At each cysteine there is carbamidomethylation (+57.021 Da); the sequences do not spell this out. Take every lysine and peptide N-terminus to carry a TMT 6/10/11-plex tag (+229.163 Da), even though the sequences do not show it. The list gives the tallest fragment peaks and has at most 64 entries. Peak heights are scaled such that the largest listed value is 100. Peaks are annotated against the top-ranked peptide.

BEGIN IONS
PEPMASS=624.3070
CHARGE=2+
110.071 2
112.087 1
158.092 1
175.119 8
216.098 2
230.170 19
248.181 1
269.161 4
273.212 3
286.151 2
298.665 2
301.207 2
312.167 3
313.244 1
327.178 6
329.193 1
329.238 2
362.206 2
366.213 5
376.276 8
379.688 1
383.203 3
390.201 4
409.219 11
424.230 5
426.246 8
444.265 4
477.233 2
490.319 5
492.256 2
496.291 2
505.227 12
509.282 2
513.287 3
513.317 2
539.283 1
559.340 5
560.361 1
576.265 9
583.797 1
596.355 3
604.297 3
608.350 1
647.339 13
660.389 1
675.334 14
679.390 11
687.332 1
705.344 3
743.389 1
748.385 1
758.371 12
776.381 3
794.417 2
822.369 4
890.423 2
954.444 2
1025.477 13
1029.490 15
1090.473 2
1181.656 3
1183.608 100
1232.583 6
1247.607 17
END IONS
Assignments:
ion	m/z
imm. R-17	112.087
y1-17	158.092
y1	175.119
tag ion	230.170
y3-17	312.167
y3	329.193
a1	362.206
b1	390.201
y4-17	409.219
y4	426.246
a2	477.233
b2	505.227
y5-64	509.282
b3	576.265
y6-64	608.350
a4	647.339
b4	675.334
y7-64	679.390
y7	743.389
b5-64	758.371
y8-64	794.417
b5	822.369
p	1247.607
Call: CDAVM(ox)PPGR
Match probability: 99%
Next best: -
Modified residues: oxidation on M5 | Elemental formula: C48[13C]4H87N14[15N]O16S2 | Monoisotopic mass: 1246.6001 Da | Mass error: -0.5 ppm | Intensity explained: 41% | Bonds covered: 7 of 8 | From protein: Epidermal growth factor receptor kinase substrate 8-like protein 1 (EPS8L1, Q8TE68) | Residues: 107-115 | Neutral mass: 1246.599 Da | Residues whose order the peaks leave open: P7-G8

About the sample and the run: Organism of origin: Homo sapiens. The sample: material: esophageal biopsy; multiplexed: Barrett's esophagus, paired adjacent normal and non-Barrett's control biopsies. Proteins were proteolysed with trypsin. Data were collected on Q Exactive HF-X. Multiply charged fragments may be listed at their singly charged m/z, since the data were charge-deconvoluted.